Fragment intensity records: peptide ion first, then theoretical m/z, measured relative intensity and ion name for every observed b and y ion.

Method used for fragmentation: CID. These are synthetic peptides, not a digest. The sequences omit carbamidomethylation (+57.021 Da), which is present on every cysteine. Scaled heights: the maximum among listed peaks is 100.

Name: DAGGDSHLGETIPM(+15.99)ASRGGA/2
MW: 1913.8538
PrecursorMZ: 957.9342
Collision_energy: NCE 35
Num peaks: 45
301.114 1 b4
360.199 1 y4
416.141 1 b5
447.231 3 y5
470.194 1 b10^2
503.173 1 b6
518.268 4 y6
553.269 1 y11^2
577.260 1 b12^2
638.322 3 y13^2
640.232 13 b7
665.304 2 y7
699.304 13 b14^2
706.851 6 y14^2
750.367 23 y15^2
753.316 30 b8
762.356 100 y8
778.338 1 b16^2
807.881 2 y16^2
810.338 6 b9
836.391 3 y17^2
856.389 8 b17^2
864.902 12 y18^2
875.440 11 y9
884.900 3 b18^2
900.421 38 y19^2
913.410 9 b19^2
939.380 19 b10
976.488 13 y10
1040.428 10 b11
1105.531 5 y11
1153.512 49 b12
1162.552 44 y12
1250.565 1 b13
1275.636 17 y13
1397.600 2 b14
1412.695 2 y14
1468.637 2 b15
1499.727 1 y15
1555.669 1 b16
1614.754 1 y16
1671.776 1 y17
1711.770 1 b17
1728.797 1 y18
1799.834 1 y19

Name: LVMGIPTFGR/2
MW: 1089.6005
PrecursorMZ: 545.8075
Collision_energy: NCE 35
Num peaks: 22
175.119 1 y1
213.160 8 b2
232.140 1 y2
289.158 1 y5^2
344.200 2 b3
345.700 1 y6^2
374.211 1 y7^2
379.209 1 y3
401.222 6 b4
439.731 23 y8^2
480.257 1 y4
489.265 2 y9^2
514.306 59 b5
577.309 100 y5
611.359 1 b6
690.393 4 y6
712.406 1 b7
747.415 16 y7
859.475 1 b8
878.455 35 y8
916.496 1 b9
977.524 1 y9

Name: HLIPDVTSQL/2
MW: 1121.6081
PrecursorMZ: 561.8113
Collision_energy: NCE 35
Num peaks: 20
251.150 9 b2
260.160 9 y2
338.195 2 b6^2
347.193 16 y3
364.234 51 b3
388.719 59 b7^2
432.235 18 b8^2
448.240 39 y4
461.287 3 b4
496.264 100 b9^2
547.309 15 y5
576.314 4 b5
662.336 3 y6
675.382 85 b6
759.388 64 y7
776.430 67 b7
863.462 25 b8
872.472 1 y8
985.556 1 y9
991.521 14 b9

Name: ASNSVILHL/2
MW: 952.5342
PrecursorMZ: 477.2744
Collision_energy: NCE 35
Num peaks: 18
159.076 6 b2
248.168 1 y4^2
269.161 20 y2
273.119 3 b3
341.218 1 y6^2
360.151 14 b4
382.245 24 y3
398.240 21 y7^2
411.727 33 b8^2
459.220 63 b5
495.329 100 y4
572.304 9 b6
594.397 32 y5
681.429 21 y6
685.388 8 b7
795.472 24 y7
822.447 11 b8
882.504 1 y8

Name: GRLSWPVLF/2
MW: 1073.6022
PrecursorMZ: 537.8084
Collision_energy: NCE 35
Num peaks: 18
166.086 6 y1
214.130 1 b2
279.170 21 y2
327.214 1 b3
349.193 1 b6^2
378.239 1 y3
398.727 5 b7^2
414.246 1 b4
455.269 100 b8^2
475.292 20 y4
509.298 1 y8^2
600.325 21 b5
661.371 1 y5
697.378 1 b6
748.403 1 y6
796.446 33 b7
861.487 1 y7
909.531 20 b8